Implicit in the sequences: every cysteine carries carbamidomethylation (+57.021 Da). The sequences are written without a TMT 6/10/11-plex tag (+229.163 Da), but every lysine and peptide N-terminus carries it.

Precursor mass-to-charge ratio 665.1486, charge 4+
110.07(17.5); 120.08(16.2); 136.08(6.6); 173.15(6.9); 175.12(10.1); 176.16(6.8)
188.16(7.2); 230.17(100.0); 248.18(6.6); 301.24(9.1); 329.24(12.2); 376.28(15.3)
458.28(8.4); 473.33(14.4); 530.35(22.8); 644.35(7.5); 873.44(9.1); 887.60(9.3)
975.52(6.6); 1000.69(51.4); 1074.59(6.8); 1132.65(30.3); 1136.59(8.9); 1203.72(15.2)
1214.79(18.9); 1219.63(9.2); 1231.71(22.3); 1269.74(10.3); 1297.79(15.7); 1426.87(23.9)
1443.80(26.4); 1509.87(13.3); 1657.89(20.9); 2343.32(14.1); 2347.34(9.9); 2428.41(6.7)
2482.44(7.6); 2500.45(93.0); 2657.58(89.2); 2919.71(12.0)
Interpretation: VEGEMKVPDVDIKGPK
Certainty: almost certain
Molecular formula: C108[13C]16H209N23[15N]4O33S; Monoisotopic mass: 2656.5645 Da; Matched intensity: 62%; Bonds covered: 11 of 15; Organism: Homo sapiens; Observed mass: 2656.565 Da; Residues whose order the peaks leave open: G3-E4, M5-K6, P8-D9, V10-D11
Labelled peaks:
376.28	y1+
473.33	y2+
530.35	y3+
887.60	y4+
1000.69	y5+
1214.79	y7+
1426.87	y9+
329.24	b1+
458.28	b2+
644.35	b4+
1132.65	b6+
1231.71	b7+
1443.80	b9+
1657.89	b11+
301.24	a1+
1203.72	a7+
2657.58	prec+
230.17	cleaved tag

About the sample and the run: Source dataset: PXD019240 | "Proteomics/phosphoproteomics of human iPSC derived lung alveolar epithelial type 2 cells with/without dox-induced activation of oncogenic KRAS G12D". Taxon: Homo sapiens. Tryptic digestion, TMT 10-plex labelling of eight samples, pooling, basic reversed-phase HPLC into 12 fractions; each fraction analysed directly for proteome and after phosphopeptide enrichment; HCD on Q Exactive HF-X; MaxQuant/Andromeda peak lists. Sample conditions: strain: iPSC line with NKX2-1 GFP and SFTPC tdTomato reporters; material: iPSC-derived alveolar epithelial type 2 cells; genotype: doxycycline-inducible KRAS G12D in AAVS1; extract: whole proteome; tmt mix: doxycycline vs vehicle. Enzymatic digestion was performed using trypsin. Acquisition instrument: Q Exactive HF-X. The software merged each recognised isotope cluster into one peak at charge 1.